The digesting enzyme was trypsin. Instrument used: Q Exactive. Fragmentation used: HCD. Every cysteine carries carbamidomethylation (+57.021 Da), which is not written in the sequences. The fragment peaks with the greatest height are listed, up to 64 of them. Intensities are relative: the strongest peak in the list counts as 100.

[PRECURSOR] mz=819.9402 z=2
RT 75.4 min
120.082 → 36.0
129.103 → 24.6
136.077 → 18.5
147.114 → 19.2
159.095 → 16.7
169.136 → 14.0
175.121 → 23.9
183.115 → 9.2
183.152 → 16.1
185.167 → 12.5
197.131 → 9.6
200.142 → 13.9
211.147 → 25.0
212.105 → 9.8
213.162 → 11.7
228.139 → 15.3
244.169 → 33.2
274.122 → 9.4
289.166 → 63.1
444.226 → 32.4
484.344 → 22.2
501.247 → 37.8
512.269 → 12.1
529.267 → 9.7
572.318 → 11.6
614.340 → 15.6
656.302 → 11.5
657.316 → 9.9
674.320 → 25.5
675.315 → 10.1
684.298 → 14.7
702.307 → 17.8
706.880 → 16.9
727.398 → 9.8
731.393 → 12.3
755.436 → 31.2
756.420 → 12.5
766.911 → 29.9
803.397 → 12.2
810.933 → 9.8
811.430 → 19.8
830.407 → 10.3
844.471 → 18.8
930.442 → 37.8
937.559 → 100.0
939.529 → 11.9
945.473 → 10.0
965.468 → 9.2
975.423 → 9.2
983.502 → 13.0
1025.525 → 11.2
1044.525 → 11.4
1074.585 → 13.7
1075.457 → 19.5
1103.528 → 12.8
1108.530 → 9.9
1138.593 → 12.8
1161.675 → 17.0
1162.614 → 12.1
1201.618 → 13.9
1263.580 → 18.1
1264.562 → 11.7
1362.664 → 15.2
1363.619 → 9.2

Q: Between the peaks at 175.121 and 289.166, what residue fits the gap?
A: The observed gap, 114.045, agrees with the residue mass of asparagine (N), 114.043.

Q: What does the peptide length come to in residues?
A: Number of residues: 14.

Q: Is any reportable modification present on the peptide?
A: No reportable modification.

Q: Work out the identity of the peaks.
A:
y1: 175.121
y2: 289.166
y4: 501.247
y5: 614.340
y8: 937.559
b6: 702.307
b9: 1025.525
y10-18(2+): 572.318
b3-18: 274.122
b6-18: 684.298
precursor-18(2+): 810.933
precursor-17(2+): 811.430
Imm-F: 120.082
Imm-W: 159.095

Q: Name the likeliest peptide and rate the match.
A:
1. GSFWSHPLLIPDNR (prob. 90%)

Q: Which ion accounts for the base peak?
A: Ion: y8. m/z: 937.559. Corresponds to the last 8 residues (PLLIPDNR), charge 1+.

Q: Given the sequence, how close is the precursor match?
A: Calc. m/z 819.9230, error +21.0 ppm.